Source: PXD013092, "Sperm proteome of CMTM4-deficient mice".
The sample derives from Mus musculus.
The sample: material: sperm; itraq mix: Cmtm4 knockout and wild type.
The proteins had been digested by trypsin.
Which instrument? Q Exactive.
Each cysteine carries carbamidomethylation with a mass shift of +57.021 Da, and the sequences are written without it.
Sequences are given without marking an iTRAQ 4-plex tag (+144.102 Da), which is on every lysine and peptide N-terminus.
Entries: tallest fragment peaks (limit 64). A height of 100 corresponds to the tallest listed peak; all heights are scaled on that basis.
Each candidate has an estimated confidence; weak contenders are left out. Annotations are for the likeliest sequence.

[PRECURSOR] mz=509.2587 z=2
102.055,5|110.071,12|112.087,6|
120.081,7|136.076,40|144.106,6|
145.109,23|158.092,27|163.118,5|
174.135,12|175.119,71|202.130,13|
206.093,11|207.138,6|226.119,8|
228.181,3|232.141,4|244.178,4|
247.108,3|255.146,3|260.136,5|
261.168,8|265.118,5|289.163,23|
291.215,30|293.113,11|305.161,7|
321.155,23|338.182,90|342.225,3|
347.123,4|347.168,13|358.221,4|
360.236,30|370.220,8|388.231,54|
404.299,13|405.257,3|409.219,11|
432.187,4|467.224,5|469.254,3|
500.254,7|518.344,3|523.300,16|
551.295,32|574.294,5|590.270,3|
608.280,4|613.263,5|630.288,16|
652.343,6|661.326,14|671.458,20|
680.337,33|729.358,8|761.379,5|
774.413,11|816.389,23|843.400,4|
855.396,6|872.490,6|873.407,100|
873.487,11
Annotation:
y1 175.119
y2 338.182
y3 467.224
y4 630.288
y5 729.358
y6 816.389
b1 202.130
b2 289.163
b3 388.231
b4 551.295
b5 680.337
b6 843.400
y1-NH3 158.092
y2-NH3 321.155
y4-NH3 613.263
b3-H2O 370.220
a1 174.135
a2 261.168
a3 360.236
a4 523.300
a5 652.343
precursor-H2O²⁺ 500.254
YE-CO internal 265.118
YE internal 293.113
immonium E 102.055
immonium R-NH3 112.087
immonium Y 136.076
intact tag 145.109
Putative IDs:
1) GSVYEYR - secure, 99%
Modifications: only the fixed ones
Chemical formula: C43[13C]3H68N11[15N]O14
Calculated mass: 1016.5049 Da
Precursor error: -2.0 ppm
Explained intensity: 63%
Bond coverage: 6 of 6
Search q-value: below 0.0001
Protein match: 5-oxoprolinase (Oplah, Q8K010)
Species: Mus musculus
Measured neutral mass: 1016.503 Da
Order not fixed by the main ion series: none